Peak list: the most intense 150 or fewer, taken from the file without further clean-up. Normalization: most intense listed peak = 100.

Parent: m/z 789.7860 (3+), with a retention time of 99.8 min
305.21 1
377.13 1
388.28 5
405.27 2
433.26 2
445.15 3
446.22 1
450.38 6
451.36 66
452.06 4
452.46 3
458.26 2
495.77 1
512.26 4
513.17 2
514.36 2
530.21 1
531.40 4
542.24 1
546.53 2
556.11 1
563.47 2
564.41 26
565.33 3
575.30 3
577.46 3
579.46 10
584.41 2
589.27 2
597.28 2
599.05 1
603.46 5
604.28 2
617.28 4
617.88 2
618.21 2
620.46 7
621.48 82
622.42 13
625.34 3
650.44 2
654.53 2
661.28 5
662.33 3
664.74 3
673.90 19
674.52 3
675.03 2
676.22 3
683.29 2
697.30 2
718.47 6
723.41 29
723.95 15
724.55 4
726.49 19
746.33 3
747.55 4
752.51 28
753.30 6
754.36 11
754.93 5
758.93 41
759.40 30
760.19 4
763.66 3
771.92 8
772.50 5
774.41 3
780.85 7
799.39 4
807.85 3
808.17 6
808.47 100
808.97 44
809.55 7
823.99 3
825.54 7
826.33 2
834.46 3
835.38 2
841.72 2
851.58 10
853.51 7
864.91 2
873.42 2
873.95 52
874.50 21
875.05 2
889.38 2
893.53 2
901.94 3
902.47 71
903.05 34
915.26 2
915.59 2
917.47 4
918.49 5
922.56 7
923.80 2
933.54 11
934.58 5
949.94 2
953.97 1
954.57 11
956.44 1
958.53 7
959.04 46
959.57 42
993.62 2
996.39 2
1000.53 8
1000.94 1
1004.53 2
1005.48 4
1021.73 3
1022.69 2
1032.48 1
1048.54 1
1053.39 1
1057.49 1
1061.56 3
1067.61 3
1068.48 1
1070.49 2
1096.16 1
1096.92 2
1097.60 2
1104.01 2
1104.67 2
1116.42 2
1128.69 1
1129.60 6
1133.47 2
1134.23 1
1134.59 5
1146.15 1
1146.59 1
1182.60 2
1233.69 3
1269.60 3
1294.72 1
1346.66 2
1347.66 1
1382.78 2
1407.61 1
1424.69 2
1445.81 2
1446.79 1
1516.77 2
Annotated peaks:
| m/z | ion |
|---|---|
| 451.36 | y1 +K(tmtpro) |
| 564.41 | y2 +L |
| 621.48 | y3 +G |
| 752.51 | y4 +M |
| 851.58 | y5 +V |
| 922.56 | y6 +A |
| 1021.73 | y7 +V |
| 747.55 | b4 |
| 834.46 | b5 +S |
| 933.54 | b6 +V |
| 1061.56 | b8 +GA |
| 1233.69 | b10 +GD |
| 1346.66 | b11 +I |
| 673.90 | b11^2+ |
| 1445.81 | b12 +V |
| 723.41 | b12^2+ |
| 758.93 | b13^2+ +A |
| 808.47 | b14^2+ +V |
| 873.95 | b15^2+ +M |
| 902.47 | b16^2+ +G |
| 959.04 | b17^2+ +L |
| 603.46 | y3-18 |
| 565.33 | y2 isotope |
| 604.28 | y3-18 isotope |
| 622.42 | y3 isotope |
| 835.38 | b5 isotope |
| 934.58 | b6 isotope |
| 1022.69 | y7 isotope |
| 1347.66 | b11 isotope |
| 1446.79 | b12 isotope |
Best hit: (tmtpro)-EEIASVGAGDIVAVMGLK(tmtpro)
Certainty: 0.99
Modifications: a TMTpro tag on the N-terminus and a TMTpro tag on K18
Chemical formula: C92[13C]14H181N21[15N]4O32S
Calculated monoisotopic mass: 2366.3376 Da
Precursor mass error: -0.6 ppm
Intensity explained: 54%
Cleavages seen: 12 of 17
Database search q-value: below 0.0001
From protein: Elongation factor G (fusA, A0A291QDD4)
Location: 377-394
Precursor neutral mass: 2366.336 Da
Order not shown by the fragments: E1-A4, G7-A8, G9-D10

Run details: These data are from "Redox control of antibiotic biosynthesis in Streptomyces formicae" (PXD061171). Material from Streptomyces formicae was analysed. The sample: material: whole-cell biomass; medium: SFM agar; time: 5 days growth. The sample was digested using trypsin. Fragmentation was carried out by CID, with Orbitrap Eclipse as the instrument. The fragment scans are low resolution (about ±0.5 m/z).